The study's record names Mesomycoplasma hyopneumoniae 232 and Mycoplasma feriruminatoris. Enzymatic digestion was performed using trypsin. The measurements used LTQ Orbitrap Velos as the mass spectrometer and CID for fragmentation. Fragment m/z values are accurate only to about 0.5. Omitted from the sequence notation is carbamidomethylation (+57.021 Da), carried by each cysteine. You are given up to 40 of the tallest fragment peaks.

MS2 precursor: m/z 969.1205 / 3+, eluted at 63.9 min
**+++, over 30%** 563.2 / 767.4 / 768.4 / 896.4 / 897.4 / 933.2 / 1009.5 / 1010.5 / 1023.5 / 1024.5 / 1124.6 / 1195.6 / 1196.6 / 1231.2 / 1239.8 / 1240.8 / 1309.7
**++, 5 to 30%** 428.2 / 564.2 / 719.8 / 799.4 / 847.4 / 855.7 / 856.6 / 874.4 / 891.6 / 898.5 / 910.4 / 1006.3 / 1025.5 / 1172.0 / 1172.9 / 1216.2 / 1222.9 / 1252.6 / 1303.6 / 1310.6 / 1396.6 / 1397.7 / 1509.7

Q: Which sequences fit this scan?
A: {"VAEQPQEQITANEASGNEIEGFSNSQK": 0.99}

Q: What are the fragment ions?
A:
- y5, 563.2
- y7, 767.4
- y8, 896.4
- y9, 1009.5
- y11, 1252.6
- y13, 1396.6
- y16^2, 855.7
- y17^2, 891.6
- y23^2, 1239.8
- y24^2, 1303.6
- b4, 428.2
- b8, 910.4
- b9, 1023.5
- b10, 1124.6
- b11, 1195.6
- b13^2, 719.8
- b14, 1509.7
- b22^2, 1172.0
- y12 or b12, 1309.7
- y5 isotope, 564.2
- y7 isotope, 768.4
- y8 isotope, 897.4
- y9 isotope, 1010.5
- b9 isotope, 1024.5
- b11 isotope, 1196.6
- y13 isotope, 1397.7

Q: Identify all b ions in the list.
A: b4, b8, b9, b10, b11, b13, b14 and b22.

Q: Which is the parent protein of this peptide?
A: DUF1410 domain-containing protein (mhp446, Q600K9, Mesomycoplasma hyopneumoniae), residues 1464 to 1490.